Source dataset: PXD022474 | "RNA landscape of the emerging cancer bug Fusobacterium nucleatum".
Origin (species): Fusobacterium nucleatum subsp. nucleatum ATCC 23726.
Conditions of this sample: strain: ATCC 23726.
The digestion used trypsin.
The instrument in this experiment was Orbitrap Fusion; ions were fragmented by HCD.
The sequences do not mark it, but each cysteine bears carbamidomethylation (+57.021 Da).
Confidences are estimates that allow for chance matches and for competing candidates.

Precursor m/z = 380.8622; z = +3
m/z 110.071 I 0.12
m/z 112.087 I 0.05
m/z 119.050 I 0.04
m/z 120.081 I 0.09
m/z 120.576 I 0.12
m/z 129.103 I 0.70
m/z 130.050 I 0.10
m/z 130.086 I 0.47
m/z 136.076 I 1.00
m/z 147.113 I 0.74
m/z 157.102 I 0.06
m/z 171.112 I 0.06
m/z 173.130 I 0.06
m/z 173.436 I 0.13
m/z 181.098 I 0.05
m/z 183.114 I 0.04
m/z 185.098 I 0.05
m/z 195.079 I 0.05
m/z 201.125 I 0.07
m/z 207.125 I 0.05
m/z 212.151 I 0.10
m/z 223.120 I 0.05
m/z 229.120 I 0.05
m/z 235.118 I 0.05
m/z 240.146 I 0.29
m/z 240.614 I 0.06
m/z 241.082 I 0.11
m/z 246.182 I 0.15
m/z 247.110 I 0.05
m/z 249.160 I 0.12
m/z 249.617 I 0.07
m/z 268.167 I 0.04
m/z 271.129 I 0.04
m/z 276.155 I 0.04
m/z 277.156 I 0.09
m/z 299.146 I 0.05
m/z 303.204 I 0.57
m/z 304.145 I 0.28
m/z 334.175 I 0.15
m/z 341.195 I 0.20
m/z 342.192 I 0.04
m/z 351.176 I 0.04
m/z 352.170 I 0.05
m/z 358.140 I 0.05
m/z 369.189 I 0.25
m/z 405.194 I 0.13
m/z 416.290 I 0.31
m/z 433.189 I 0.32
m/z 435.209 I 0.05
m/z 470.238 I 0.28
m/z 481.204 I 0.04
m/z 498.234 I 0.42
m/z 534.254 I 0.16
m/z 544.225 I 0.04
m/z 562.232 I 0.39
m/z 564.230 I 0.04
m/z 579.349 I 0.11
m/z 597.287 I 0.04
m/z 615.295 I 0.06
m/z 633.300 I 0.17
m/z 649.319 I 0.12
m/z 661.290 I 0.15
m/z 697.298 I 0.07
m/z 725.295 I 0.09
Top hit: RM[Oxidation]EEYLGVK (prob. 99%)
Modifications: oxidation on M2; Molecular formula: C49H81N13O16S; Intensity explained: 68%; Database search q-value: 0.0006; From protein: DegT/DnrJ/EryC1/StrS aminotransferase family protein (degT, D5RFH1); Species: Fusobacterium nucleatum; Observed mass: 1139.565 Da
Peak assignments: 112.087 = imm(R-NH3); 129.103 = y_1-H2O; 130.086 = y_1-NH3; 136.076 = imm(Y); 147.113 = y_1; 171.112 = LG internal; 240.146 = b_2-CH4SO; 246.182 = y_2; 249.160 = YL-CO internal; 277.156 = YL internal; 303.204 = y_3; 304.145 = b_2; 334.175 = YLG internal; 369.189 = b_3-CH4SO; 405.194 = a_3; 416.290 = y_4; 433.189 = b_3; 498.234 = b_4-CH4SO; 544.225 = b_4-H2O; 562.232 = b_4; 579.349 = y_5; 697.298 = a_5; 725.295 = b_5